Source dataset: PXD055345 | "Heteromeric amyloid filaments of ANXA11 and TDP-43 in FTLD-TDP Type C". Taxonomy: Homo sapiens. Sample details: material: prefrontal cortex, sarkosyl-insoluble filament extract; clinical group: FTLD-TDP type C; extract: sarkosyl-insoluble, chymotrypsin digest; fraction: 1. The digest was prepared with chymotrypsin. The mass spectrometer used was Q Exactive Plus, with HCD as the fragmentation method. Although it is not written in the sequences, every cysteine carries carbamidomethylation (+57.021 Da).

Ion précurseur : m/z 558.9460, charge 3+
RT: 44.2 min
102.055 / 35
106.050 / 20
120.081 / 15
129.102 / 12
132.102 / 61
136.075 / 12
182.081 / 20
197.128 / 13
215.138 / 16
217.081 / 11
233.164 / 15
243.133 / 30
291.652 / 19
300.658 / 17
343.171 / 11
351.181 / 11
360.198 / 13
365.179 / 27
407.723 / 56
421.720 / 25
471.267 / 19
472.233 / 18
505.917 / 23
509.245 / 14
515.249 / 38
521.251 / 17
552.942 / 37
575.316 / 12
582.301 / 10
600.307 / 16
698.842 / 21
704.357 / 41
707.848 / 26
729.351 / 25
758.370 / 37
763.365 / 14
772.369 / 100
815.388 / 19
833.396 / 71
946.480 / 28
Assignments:
m/z 132.102: y1 +L
m/z 575.316: y5
m/z 704.357: y6 +E
m/z 833.396: y7 +E
m/z 946.480: y8 +L
m/z 343.171: b3 +GRE
m/z 471.267: b4 +K
m/z 600.307: b5 +E
m/z 300.658: b5 2+
m/z 729.351: b6 +E
m/z 365.179: b6 2+
m/z 421.720: b7 2+ +L
m/z 707.848: b12 2+
m/z 772.369: b13 2+ +E
m/z 243.133: y2-H2O
m/z 815.388: y7-H2O
m/z 582.301: b5-H2O
m/z 291.652: b5-H2O 2+
m/z 698.842: b12-H2O 2+
m/z 763.365: b13-H2O 2+
m/z 552.942: precursor-H2O 3+
m/z 217.081: int(SE)
m/z 102.055: imm. E
Ranked matches:
* GREKEELEERASEL	very high, 99%
PTMs: none
Molecular formula: C68H115N21O28
Monoisotopic mass: 1673.8220 Da
Error: -3.5 ppm
Backbone bonds with an ion: 9 of 13
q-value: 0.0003
Protein's organism: Homo sapiens
Stretches of unproven order: G1-E3, R10-S12